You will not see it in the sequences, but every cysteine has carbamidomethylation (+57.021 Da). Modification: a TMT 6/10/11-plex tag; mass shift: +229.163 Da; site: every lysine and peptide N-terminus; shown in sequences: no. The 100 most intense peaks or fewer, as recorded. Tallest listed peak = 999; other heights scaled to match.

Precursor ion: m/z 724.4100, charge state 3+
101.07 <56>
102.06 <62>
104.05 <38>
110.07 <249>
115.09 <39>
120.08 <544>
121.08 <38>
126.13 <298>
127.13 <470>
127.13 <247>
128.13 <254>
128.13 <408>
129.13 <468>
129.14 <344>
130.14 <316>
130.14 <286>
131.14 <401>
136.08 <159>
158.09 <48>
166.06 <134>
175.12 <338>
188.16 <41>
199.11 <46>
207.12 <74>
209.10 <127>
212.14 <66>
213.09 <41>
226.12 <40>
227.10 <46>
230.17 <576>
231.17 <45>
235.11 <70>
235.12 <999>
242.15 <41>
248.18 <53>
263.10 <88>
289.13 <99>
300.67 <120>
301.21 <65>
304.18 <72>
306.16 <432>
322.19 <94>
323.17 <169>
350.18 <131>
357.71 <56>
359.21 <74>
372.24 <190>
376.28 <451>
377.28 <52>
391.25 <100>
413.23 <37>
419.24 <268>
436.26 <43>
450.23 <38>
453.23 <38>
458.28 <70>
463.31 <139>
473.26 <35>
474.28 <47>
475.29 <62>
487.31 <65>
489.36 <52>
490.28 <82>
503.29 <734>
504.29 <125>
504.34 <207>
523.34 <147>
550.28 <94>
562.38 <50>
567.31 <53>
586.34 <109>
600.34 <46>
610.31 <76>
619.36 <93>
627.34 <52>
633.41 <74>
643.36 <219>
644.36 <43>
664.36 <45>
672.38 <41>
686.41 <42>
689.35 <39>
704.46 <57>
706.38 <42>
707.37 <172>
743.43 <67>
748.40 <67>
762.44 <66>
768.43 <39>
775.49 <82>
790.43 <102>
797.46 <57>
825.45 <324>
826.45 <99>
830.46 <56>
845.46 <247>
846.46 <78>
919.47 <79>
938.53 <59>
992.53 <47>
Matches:
  AAMPPQIIQFPEDQK	90%
PTMs: only the fixed ones
Chemical formula: C93[13C]8H161N21[15N]2O27S
Precursor error: +10.1 ppm
Cleavages seen: 12 of 14
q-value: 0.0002
From protein: Myosin light chain kinase, smooth muscle (Mylk, Q6PDN3)
Residues: 1256-1270
Protein's organism: Mus musculus
Residues the ladder does not order: P5-Q6, I8-Q9
Ion assignments: [(376.28, "y1"), (504.34, "y2"), (619.36, "y3"), (748.40, "y4"), (845.46, "y5"), (992.53, "y6"), (301.21, "b1"), (372.24, "b2"), (503.29, "b3"), (600.34, "b4"), (825.45, "b6"), (938.53, "b7"), (487.31, "y2-NH3"), (475.29, "a3"), (797.46, "a6"), (323.17, "int PPQ"), (436.26, "int PPQI"), (101.07, "immonium Q"), (102.06, "immonium E"), (104.05, "immonium M"), (120.08, "immonium F"), (230.17, "whole tag"), (126.13, "reporter"), (127.13, "reporter"), (127.13, "reporter"), (128.13, "reporter"), (128.13, "reporter"), (129.13, "reporter"), (129.14, "reporter"), (130.14, "reporter"), (130.14, "reporter"), (131.14, "reporter"), (121.08, "immonium F iso1"), (231.17, "whole tag iso1"), (377.28, "y1 iso1"), (504.29, "b3 iso1"), (826.45, "b6 iso1"), (846.46, "y5 iso1")]

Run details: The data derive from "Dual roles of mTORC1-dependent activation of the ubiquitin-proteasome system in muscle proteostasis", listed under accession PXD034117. Species of origin: Mus musculus. The sample: material: skeletal muscle. Enzymatic digestion was performed using trypsin. Tandem mass spectra were obtained on Q Exactive HF.